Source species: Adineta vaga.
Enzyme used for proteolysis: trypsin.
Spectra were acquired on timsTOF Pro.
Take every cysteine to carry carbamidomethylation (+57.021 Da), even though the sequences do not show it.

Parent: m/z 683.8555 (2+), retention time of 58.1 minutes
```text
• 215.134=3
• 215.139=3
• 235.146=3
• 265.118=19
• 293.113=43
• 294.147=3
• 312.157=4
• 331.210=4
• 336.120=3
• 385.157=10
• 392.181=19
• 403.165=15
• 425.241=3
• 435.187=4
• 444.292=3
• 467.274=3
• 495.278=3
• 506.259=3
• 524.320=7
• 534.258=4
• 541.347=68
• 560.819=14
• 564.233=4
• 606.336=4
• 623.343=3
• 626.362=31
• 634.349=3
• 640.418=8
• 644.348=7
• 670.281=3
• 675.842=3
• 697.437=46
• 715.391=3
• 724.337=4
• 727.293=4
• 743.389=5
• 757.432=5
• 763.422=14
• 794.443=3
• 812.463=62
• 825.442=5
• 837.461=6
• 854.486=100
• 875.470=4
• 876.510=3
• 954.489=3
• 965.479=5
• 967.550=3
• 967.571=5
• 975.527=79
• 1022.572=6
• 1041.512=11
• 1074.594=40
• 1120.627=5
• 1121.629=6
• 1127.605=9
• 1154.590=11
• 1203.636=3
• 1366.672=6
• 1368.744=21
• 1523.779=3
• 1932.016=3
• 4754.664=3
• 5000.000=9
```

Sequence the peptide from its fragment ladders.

A precursor at m/z 683.8555 with charge 2+ means a neutral mass of 1365.696 Da.

y ions read from the C-terminal end; the starting point is water plus a proton (19.018):
y(n) 331.210: +312.192 = possibly R + R
y(n) 444.292: +113.082 = L/I
y(n) 541.347: +97.055 = P
y(n) 640.418: +99.071 = V
y(n) 697.437: +57.019 = G
y(n) 812.463: +115.026 = D
y(n) 975.527: +163.064 = Y
y(n) 1074.594: +99.067 = V
y(n) 1203.636: +129.042 = E
Taking the last y ion from MH+ leaves 163.07 = Y

The b ions, taken from the N-terminus, build up from a proton (1.007):
b2 293.113: +292.106 = tentatively E + Y, order unknown
b3 392.181: +99.068 = V
b(n) 727.293: +335.112 = unidentified residues

These steps get as far as YEVYDGVPL[312.192], leaving the gaps open. Any L could be I.

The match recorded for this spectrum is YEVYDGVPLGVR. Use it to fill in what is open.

312.192: GVR, 312.191 by calculation
Peptide mass: 1365.693 Da (calculated).

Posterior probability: 99%
Peak annotations: 265.12 (a2), 293.11 (b2), 331.21 (y3), 336.12 (internal YDG), 392.18 (b3), 435.19 (internal VYDG), 444.29 (y4), 524.32 (y5-NH3), 541.35 (y5), 640.42 (y6), 697.44 (y7), 727.29 (b6), 812.46 (y8), 975.53 (y9), 1074.59 (y10), 1203.64 (y11)